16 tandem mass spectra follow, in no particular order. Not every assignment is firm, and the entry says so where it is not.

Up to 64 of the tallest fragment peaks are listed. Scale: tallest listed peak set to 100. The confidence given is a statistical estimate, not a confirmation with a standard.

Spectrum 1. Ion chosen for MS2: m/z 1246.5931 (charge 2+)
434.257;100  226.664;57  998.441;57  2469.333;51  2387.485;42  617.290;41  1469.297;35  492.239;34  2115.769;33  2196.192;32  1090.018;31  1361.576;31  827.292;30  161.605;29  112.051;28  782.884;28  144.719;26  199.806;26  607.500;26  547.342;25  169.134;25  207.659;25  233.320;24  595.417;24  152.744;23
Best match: [TMTpro]-ELPEPLM[Oxidation]TFDLYDDWMR via the M+1 peak
How sure: 0.90
Calculated mass: 2490.1772 Da
Share of listed intensity explained: 28%
Cleavages seen: 5 of 16
Fragment matches: 434.26 is b1, 492.24 is y3, 547.34 is b2, 998.44 is y7, 1361.58 is y10

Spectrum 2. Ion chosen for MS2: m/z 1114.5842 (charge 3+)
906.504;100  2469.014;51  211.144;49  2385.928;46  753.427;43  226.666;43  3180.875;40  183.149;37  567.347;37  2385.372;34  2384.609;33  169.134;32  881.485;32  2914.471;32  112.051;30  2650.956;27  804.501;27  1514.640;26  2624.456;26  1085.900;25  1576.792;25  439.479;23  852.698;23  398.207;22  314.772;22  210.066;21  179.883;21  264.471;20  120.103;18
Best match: [TMTpro]-YVWQGPTSAPILFPVTEEDPILSSFSR via the M+1 peak
How sure: 0.60
Fragment matches: 567.35 is b2, 753.43 is b3, 881.49 is b4, 906.50 is y8, 1576.79 is y14

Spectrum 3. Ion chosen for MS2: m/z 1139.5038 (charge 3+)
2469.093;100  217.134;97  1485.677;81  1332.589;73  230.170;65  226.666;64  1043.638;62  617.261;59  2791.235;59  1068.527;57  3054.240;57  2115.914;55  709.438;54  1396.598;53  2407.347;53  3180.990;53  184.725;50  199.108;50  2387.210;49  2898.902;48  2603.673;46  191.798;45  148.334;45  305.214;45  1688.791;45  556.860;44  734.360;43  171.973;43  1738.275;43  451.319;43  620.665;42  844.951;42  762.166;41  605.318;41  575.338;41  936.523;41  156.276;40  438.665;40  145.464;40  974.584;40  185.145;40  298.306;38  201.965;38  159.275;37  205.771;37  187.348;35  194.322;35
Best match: [TMTpro]-NGEEGM[Oxidation]DIDDPFSGFPMGMGGFTNVNFGR via the M+1 peak
How sure: 0.60
Fragment matches: 305.21 is cleaved tag, 605.32 is b3, 734.36 is b4, 1068.53 is y10, 1332.59 is y25-H2O++, 1396.60 is b10, 1688.79 is y16

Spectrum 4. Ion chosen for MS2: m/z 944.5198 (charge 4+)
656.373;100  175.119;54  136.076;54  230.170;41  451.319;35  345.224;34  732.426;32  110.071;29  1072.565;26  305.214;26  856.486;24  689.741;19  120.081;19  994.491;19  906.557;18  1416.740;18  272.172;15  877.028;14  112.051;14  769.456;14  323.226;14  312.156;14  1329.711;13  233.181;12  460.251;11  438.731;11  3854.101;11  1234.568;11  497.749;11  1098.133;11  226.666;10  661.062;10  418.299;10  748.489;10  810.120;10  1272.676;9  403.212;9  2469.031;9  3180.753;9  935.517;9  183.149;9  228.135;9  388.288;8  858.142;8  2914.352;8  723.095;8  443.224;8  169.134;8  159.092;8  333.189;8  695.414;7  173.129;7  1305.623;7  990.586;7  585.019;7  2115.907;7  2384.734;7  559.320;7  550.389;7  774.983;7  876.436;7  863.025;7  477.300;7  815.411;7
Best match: [TMTpro]-K[TMTpro]TDK[TMTpro]YGFLGGSQYSGSLESSIPVDVAR via the M+1 peak
How sure: 0.99
Calculated mass: 3773.0457 Da
Share of listed intensity explained: 54%
Cleavages seen: 17 of 26
Fragment matches: 120.08 is imm. F, 136.08 is imm. Y, 175.12 is y1, 228.14 is int(LGG), 305.21 is cleaved tag, 312.16 is int(PVD), 345.22 is y3, 443.22 is y4-NH3, 460.25 is y4, 477.30 is b3++, 559.32 is y5, 585.02 is b7+++, 656.37 is y6, 689.74 is b11+++, 732.43 is b12+++, 769.46 is y7, 774.98 is b5++, 856.49 is y8, 877.03 is b7++, 990.59 is b10++, 1072.57 is y10, 1098.13 is b12++, 1272.68 is y12, 1329.71 is y13, 1416.74 is y14

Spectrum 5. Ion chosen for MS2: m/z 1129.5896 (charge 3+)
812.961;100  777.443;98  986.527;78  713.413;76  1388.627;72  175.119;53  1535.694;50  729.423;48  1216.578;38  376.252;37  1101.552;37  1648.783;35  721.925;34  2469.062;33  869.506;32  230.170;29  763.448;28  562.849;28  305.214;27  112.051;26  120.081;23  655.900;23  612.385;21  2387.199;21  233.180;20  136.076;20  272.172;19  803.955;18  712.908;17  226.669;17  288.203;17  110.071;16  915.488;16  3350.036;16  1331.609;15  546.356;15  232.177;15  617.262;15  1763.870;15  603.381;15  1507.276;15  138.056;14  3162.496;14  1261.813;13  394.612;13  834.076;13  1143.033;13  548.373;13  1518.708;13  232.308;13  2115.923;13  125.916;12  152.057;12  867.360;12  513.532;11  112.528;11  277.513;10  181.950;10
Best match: [TMTpro]-AK[TMTpro]TGGTVSDQALLFGDDDAGEGPSSLIR via the M+1 peak
How sure: 0.99
Calculated mass: 3384.7658 Da
Share of listed intensity explained: 62%
Cleavages seen: 18 of 27
Fragment matches: 120.08 is imm. F, 175.12 is y1, 288.20 is y2, 305.21 is cleaved tag, 376.25 is b1, 562.85 is b6++, 603.38 is b7-H2O++, 612.39 is b7++, 655.90 is b8++, 713.41 is b9++, 729.42 is y7, 777.44 is b10++, 803.96 is b11-H2O++, 812.96 is b11++, 869.51 is b12++, 915.49 is y9, 986.53 is y10, 1101.55 is y11, 1216.58 is y12, 1331.61 is y13, 1388.63 is y14, 1535.69 is y15, 1648.78 is y16

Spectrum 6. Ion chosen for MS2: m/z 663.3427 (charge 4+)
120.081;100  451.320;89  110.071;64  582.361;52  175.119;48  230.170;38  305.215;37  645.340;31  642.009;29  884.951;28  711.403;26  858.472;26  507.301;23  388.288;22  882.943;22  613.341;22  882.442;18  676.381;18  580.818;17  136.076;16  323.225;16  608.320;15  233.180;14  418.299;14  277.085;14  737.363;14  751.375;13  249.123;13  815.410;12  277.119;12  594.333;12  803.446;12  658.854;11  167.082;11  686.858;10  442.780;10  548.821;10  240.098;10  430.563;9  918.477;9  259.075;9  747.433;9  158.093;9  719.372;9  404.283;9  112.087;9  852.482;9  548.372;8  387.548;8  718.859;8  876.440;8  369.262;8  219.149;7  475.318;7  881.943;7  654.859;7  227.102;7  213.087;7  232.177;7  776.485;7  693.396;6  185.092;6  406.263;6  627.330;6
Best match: [TMTpro]-K[TMTpro]MEM[Dioxidation]EM[Oxidation]EQVFEMK[TMTpro]
How sure: 0.45
Competing matches: [TMTpro]-K[TMTpro]M[Dioxidation]EMEM[Oxidation]EQVFEMK[TMTpro] (prob. 0.40)
Fragment matches for the leading candidate: 120.08 is imm. F, 305.22 is cleaved tag, 369.26 is b1++, 451.32 is y1, 580.82 is b4++, 582.36 is y2, 645.34 is b5++, 693.40 is y3-H2O, 711.40 is y3, 718.86 is b6++, 858.47 is y4

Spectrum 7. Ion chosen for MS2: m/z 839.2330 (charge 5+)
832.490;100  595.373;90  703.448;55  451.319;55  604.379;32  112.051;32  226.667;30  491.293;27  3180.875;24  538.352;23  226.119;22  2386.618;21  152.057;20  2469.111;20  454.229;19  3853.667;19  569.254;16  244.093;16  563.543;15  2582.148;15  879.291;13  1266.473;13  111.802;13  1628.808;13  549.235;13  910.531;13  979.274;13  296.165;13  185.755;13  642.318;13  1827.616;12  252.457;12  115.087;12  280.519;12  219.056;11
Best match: [TMTpro]-WLVEPQIDDPNSNLEEAINEAEAITSVN[Deamidated]SLGSK[TMTpro]
How sure: 0.55
Competing matches: [TMTpro]-WLVEPQIDDPN[Deamidated]SNLEEAINEAEAITSVNSLGSK[TMTpro] (prob. 0.10); [TMTpro]-WLVEPQIDDPNSNLEEAINEAEAITSVNSLGSK[TMTpro] via the M+1 peak (prob. 0.10); [TMTpro]-WLVEPQIDDPNSNLEEAIN[Deamidated]EAEAITSVNSLGSK[TMTpro] (prob. 0.05)
Fragment matches for the leading candidate: 226.12 is int(PQ), 244.09 is int(NE), 451.32 is y1, 454.23 is int(VEPQ), 491.29 is b1, 538.35 is y2, 569.25 is int(PQIDD), 595.37 is y3, 604.38 is b2, 703.45 is b3, 832.49 is b4

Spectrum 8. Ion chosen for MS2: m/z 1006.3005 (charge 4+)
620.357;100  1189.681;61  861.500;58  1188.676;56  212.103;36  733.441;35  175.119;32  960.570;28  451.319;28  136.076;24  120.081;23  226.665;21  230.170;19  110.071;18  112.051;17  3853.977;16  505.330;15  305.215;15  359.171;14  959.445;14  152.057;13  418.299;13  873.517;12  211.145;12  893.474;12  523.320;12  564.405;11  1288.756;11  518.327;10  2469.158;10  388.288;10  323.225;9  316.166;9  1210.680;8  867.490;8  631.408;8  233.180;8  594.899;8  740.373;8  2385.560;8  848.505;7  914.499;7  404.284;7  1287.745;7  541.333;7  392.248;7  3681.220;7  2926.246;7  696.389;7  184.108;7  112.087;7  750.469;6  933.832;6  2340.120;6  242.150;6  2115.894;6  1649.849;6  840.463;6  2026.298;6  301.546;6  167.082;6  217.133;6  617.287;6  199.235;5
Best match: [TMTpro]-SLDIQVPNFPADETK[TMTpro]GFHQVPFAPIVFIER via the M+2 peak
How sure: 0.65
Competing matches: [TMTpro]-SLDIQVPN[Deamidated]FPADETK[TMTpro]GFHQVPFAPIVFIER via the M+1 peak (prob. 0.15); [TMTpro]-SLDIQVPNFPADETK[TMTpro]GFHQ[Deamidated]VPFAPIVFIER via the M+1 peak (prob. 0.10)
Fragment matches for the leading candidate: 110.07 is imm. H, 112.09 is imm. R-NH3, 120.08 is imm. F, 175.12 is y1, 305.22 is cleaved tag, 316.17 is int(FPA), 359.17 is int(PNF), 392.25 is b1, 505.33 is b2, 620.36 is b3, 733.44 is b4, 861.50 is b5, 873.52 is y7, 960.57 is b6, 1188.68 is y10, 1189.68 is y10 iso1, 1287.75 is y11, 1288.76 is y11 iso1

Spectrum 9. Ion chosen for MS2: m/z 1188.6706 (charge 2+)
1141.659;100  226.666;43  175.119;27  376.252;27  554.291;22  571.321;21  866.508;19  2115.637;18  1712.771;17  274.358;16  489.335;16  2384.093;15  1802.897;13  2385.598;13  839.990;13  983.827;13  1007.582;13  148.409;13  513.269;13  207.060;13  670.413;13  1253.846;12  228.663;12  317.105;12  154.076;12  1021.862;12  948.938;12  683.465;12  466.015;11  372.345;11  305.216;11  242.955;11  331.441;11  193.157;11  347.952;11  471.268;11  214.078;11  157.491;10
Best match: [TMTpro]-ALNAGYILN[Deamidated]GLTVSIPGLER
How sure: 0.80
Fragment matches: 175.12 is y1, 305.22 is cleaved tag, 376.25 is b1, 489.34 is b2, 554.29 is y5-NH3, 571.32 is y5, 1007.58 is b7, 1141.66 is y11

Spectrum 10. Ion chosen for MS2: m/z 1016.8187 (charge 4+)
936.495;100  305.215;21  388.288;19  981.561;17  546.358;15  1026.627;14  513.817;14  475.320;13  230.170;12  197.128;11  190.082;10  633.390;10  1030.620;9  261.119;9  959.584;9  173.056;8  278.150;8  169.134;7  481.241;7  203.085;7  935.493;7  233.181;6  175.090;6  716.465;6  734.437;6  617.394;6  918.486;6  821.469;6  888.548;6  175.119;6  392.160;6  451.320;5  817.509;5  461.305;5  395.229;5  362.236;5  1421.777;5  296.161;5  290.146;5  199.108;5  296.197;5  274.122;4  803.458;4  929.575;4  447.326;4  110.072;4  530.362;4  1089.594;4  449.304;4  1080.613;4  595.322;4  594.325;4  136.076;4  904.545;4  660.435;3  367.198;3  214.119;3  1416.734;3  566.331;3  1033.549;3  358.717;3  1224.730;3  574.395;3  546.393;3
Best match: [TMTpro]-GIASTSDPPTANIK[TMTpro]PTPVVSTPSK[TMTpro]VTAAAMAGN
How sure: 0.90
Calculated mass: 4063.2445 Da
Share of listed intensity explained: 72%
Cleavages seen: 15 of 32
Fragment matches: 169.13 is int(PV-CO), 173.06 is y2-NH3, 175.09 is int(AM-CO), 190.08 is y2, 197.13 is int(PV), 199.11 is int(PT), 203.09 is int(AM), 214.12 is int(AAA), 261.12 is y3, 274.12 is int(AAM), 278.15 is int(PPT-H2O), 296.16 is int(PPT), 296.20 is int(PVV), 305.22 is cleaved tag, 362.24 is b1, 367.20 is int(PPTA), 392.16 is y4, 395.23 is int(PTPV), 447.33 is a2, 475.32 is b2, 481.24 is int(PPTAN), 530.36 is int(K[TMTpro]P), 546.36 is b3, 546.39 is int(IK[TMTpro]), 594.33 is int(PPTANI), 617.39 is int(PSK[TMTpro]), 633.39 is b4, 660.44 is int(NIK[TMTpro]), 716.47 is int(PSK[TMTpro]V), 734.44 is b5, 803.46 is b6-H2O, 817.51 is int(PSK[TMTpro]VT), 821.47 is b6, 888.55 is int(PSK[TMTpro]VTA), 918.49 is b7-H2O, 929.58 is int(PTANIK[TMTpro]), 936.50 is b7, 981.56 is b14++, 1033.55 is b8, 1080.61 is b16++, 1416.73 is b12, 1421.78 is y12

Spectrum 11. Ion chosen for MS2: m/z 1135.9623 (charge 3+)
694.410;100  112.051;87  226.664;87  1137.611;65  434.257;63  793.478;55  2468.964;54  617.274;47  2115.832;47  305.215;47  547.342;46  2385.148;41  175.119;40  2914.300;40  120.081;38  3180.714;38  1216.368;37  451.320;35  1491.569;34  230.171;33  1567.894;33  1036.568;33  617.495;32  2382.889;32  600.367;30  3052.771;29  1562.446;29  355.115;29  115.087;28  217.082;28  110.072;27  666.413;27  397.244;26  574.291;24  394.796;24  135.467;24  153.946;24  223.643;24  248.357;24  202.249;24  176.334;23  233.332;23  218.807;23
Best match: [TMTpro]-ELFVQSEIFPLETPAFAIK[TMTpro]EQGFR via the M+1 peak
How sure: 0.90
Calculated mass: 3403.8677 Da
Share of listed intensity explained: 31%
Cleavages seen: 7 of 23
Fragment matches: 120.08 is imm. F, 175.12 is y1, 305.22 is cleaved tag, 434.26 is b1, 547.34 is b2, 666.41 is a3, 694.41 is b3, 793.48 is b4, 1137.61 is b7, 1567.89 is y11

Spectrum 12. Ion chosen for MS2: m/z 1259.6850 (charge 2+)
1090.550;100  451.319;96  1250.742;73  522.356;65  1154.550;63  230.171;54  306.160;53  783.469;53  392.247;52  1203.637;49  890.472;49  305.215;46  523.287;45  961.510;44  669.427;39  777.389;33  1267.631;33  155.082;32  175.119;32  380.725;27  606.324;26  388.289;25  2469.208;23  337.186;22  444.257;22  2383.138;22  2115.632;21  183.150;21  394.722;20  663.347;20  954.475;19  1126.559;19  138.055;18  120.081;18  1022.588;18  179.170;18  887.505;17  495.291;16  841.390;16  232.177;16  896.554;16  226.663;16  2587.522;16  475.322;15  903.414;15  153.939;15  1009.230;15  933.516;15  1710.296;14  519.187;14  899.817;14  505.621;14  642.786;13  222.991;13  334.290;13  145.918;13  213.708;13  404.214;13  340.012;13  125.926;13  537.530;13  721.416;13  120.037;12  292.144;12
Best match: [TMTpro]-SMM[Oxidation]GGGLAEIPGLSINFAK[TMTpro] via the M+1 peak
How sure: 0.95
Calculated mass: 2516.3628 Da
Share of listed intensity explained: 57%
Cleavages seen: 11 of 18
Fragment matches: 120.08 is imm. F, 305.22 is cleaved tag, 392.25 is b1, 451.32 is y1, 495.29 is a2, 522.36 is y2, 523.29 is b2, 606.32 is b3-CH4SO, 663.35 is b4-CH4SO, 669.43 is y3, 777.39 is b6-CH4SO, 783.47 is y4, 841.39 is b6, 887.51 is y15-NH3++, 890.47 is b7-CH4SO, 896.55 is y5, 954.48 is b7, 961.51 is b8-CH4SO, 1090.55 is b9-CH4SO, 1126.56 is a9, 1154.55 is b9, 1203.64 is b10-CH4SO, 1250.74 is y9, 1267.63 is b10

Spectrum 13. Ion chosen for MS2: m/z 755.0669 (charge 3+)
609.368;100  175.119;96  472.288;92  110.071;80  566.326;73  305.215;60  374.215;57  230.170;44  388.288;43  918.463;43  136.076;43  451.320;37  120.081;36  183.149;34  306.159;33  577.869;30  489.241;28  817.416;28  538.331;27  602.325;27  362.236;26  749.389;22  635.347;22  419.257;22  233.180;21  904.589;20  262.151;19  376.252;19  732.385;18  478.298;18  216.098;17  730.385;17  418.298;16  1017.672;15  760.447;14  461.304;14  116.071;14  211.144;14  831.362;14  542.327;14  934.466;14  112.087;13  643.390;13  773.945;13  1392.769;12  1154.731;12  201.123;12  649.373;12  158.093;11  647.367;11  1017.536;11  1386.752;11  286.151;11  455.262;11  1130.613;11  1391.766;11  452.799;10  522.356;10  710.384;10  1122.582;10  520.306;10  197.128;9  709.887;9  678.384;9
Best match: [TMTpro]-GGFC[Trioxidation]NFMHLK[TMTpro]PISR
How sure: 0.90
Calculated mass: 2262.1899 Da
Share of listed intensity explained: 44%
Cleavages seen: 12 of 13
Fragment matches: 110.07 is imm. H, 112.09 is imm. R-NH3, 120.08 is imm. F, 158.09 is y1-NH3, 175.12 is y1, 262.15 is y2, 305.22 is cleaved tag, 362.24 is b1, 419.26 is b2, 452.80 is y5++, 455.26 is y4-NH3, 472.29 is y4, 538.33 is a3, 566.33 is b3, 577.87 is y7++, 643.39 is y8++, 749.39 is precursor-NH3+++, 773.95 is y10++, 831.36 is b5, 904.59 is y5, 1017.67 is y6, 1154.73 is y7

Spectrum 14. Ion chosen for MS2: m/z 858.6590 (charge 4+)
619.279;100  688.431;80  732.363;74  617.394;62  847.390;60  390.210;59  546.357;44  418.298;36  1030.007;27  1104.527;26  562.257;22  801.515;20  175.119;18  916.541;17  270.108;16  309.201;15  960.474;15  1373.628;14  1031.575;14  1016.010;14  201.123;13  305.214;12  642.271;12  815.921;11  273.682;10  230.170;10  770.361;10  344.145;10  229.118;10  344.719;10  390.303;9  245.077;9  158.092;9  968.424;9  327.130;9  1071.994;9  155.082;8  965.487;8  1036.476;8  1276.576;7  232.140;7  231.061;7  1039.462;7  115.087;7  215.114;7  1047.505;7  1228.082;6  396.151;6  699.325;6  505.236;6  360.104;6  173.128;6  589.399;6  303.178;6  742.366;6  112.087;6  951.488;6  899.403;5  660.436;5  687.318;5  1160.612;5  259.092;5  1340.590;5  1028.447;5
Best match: [TMTpro]-LQAALDDEEAGGRPAMEPGN[Deamidated]GSLDLGGDSAGR
How sure: 0.98
Calculated mass: 3430.6231 Da
Share of listed intensity explained: 87%
Cleavages seen: 26 of 31
Fragment matches: 112.09 is imm. R-NH3, 155.08 is int(PG), 158.09 is y1-NH3, 173.13 is int(SL-CO), 175.12 is y1, 201.12 is int(SL), 215.11 is y2-NH3, 229.12 is int(LD), 231.06 is int(DD), 232.14 is y2, 245.08 is int(DE), 259.09 is int(EE), 270.11 is int(PGN[Deamidated]), 303.18 is y3, 305.21 is cleaved tag, 327.13 is int(PGN[Deamidated]G), 344.15 is int(LDD), 360.10 is int(DDE), 390.21 is y4, 390.30 is a1, 418.30 is b1, 505.24 is y5, 546.36 is b2, 562.26 is y6, 589.40 is a3, 617.39 is b3, 619.28 is y7, 660.44 is a4, 687.32 is y15++, 688.43 is b4, 732.36 is y8, 801.52 is b5, 815.92 is b13++, 847.39 is y9, 916.54 is b6, 960.47 is y10, 965.49 is b16++, 1030.01 is b17++, 1031.58 is b7, 1036.48 is y22++, 1047.51 is y11, 1071.99 is y23++, 1104.53 is y12, 1160.61 is b8, 1228.08 is b22-NH3++, 1276.58 is y14, 1373.63 is y15

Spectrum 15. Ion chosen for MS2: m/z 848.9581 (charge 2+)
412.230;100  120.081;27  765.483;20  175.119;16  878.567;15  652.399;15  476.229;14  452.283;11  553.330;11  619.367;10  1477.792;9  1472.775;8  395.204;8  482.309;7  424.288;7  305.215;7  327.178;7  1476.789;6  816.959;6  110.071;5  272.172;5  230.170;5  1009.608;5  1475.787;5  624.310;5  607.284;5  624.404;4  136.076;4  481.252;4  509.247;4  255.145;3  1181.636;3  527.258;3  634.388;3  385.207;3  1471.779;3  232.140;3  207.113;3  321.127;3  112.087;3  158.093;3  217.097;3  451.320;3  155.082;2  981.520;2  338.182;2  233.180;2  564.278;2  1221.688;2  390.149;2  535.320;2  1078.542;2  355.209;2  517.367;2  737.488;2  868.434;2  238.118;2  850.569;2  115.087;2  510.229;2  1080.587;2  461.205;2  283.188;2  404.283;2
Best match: [TMTpro]-FTVLLMPN[Deamidated]GPM[Oxidation]R
How sure: 0.95
Calculated mass: 1695.9013 Da
Share of listed intensity explained: 68%
Cleavages seen: 8 of 11
Fragment matches: 112.09 is imm. R-NH3, 120.08 is imm. F, 158.09 is y1-NH3, 175.12 is y1, 305.22 is cleaved tag, 355.21 is y3-CH4SO, 412.23 is y4-CH4SO, 424.29 is a1, 452.28 is b1, 476.23 is y4, 527.26 is y5-CH4SO, 535.32 is b2-H2O, 553.33 is b2, 564.28 is y10-NH3++, 624.31 is y6-CH4SO, 624.40 is a3, 634.39 is b3-H2O, 652.40 is b3, 737.49 is a4, 765.48 is b4, 816.96 is precursor-CH4SO++, 850.57 is a5, 868.43 is y8-CH4SO, 878.57 is b5, 981.52 is y9-CH4SO, 1009.61 is b6, 1080.59 is y10-CH4SO, 1181.64 is y11-CH4SO, 1221.69 is b8

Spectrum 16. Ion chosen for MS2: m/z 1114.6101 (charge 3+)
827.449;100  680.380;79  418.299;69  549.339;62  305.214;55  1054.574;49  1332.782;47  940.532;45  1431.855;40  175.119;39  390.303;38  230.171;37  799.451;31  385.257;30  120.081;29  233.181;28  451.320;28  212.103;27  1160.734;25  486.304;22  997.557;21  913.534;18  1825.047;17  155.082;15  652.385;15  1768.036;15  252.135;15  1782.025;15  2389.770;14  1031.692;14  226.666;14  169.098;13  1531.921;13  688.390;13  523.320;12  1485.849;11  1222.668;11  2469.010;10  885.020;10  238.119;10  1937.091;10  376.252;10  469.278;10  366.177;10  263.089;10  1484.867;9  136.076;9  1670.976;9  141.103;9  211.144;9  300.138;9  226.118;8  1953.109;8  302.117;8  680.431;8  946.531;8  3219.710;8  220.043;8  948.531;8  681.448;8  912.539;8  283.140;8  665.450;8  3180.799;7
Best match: [TMTpro]-IMMFIGGPATQGPGM[Oxidation]VVGDELK[TMTpro]TPIR via the M+2 peak
How sure: 0.90
Competing matches: [TMTpro]-IMMFIGGPATQGP[Oxidation]GMVVGDELK[TMTpro]TPIR via the M+2 peak (prob. 0.05)
Calculated mass: 3338.8050 Da
Share of listed intensity explained: 74%
Cleavages seen: 15 of 25
Fragment matches for the leading candidate: 120.08 is imm. F, 141.10 is int(PA-CO), 155.08 is int(GP), 169.10 is int(PA), 175.12 is y1, 211.14 is int(PI), 212.10 is int(GGP), 226.12 is int(GPA), 263.09 is int(MM), 283.14 is int(QGP), 302.12 is int(PGM[Oxidation]), 305.21 is cleaved tag, 385.26 is y3, 390.30 is a1, 418.30 is b1, 469.28 is y4-NH3, 486.30 is y4, 549.34 is b2, 652.39 is a3, 680.38 is b3, 799.45 is a4, 827.45 is b4, 912.54 is a5, 913.53 is a5 iso1, 940.53 is b5, 997.56 is b6, 1031.69 is y6, 1054.57 is b7, 1160.73 is y7, 1222.67 is b9, 1332.78 is y9, 1431.86 is y10, 1670.98 is y13-CH4SO, 1768.04 is y14-CH4SO, 1825.05 is y15-CH4SO, 1953.11 is y16-CH4SO

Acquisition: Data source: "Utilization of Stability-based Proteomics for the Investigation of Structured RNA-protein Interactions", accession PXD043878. The sample was prepared from Homo sapiens. Proteins were proteolysed with trypsin. Data were collected with HCD fragmentation on Orbitrap Exploris 480.